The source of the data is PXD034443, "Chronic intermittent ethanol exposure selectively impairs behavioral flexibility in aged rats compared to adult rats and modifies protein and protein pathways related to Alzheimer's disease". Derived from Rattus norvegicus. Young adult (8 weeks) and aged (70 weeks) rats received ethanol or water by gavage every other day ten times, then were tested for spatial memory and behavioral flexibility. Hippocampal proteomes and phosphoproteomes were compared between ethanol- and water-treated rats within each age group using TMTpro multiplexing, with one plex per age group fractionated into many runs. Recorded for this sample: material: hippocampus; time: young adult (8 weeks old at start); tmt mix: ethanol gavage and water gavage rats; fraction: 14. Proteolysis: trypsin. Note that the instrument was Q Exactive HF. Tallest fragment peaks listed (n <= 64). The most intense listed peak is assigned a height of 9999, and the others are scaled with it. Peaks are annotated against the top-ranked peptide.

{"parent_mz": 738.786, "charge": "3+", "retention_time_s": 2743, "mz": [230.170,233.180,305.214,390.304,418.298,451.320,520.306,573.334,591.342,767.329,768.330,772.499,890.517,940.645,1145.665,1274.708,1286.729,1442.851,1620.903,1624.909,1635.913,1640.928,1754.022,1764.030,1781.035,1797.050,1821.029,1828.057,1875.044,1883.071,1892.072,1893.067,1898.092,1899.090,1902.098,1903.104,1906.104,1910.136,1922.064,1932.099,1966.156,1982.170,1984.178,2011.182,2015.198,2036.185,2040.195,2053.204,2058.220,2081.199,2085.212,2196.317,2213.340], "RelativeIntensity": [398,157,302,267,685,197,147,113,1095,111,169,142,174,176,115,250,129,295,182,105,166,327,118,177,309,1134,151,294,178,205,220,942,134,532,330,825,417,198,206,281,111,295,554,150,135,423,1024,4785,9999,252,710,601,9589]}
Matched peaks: tag ion 305.21, a(1) 390.30, b(1) 418.30, y(1) 451.32, b(7)^2+ 573.33, b(4) 772.50, y(10)-NH3^2+ 890.52, y(3) 940.65, b(7) 1145.67, b(8) 1274.71, y(7) 1442.85, b(10) 1764.03, y(10) 1797.05
Assignment: [TMTpro]-IPTRPFEEGK[TMTpro]K[TMTpro]
Estimated confidence: fairly high
Alternative assignments: none close
Modified residues: a TMTpro tag on the N-terminus, a TMTpro tag on K10 and a TMTpro tag on K11
Matched intensity: 10%
Cleavages seen: 5 of 10
Measured neutral mass: 2213.336 Da
Order taken from the database: P2-R4, P5-E7, G9-K10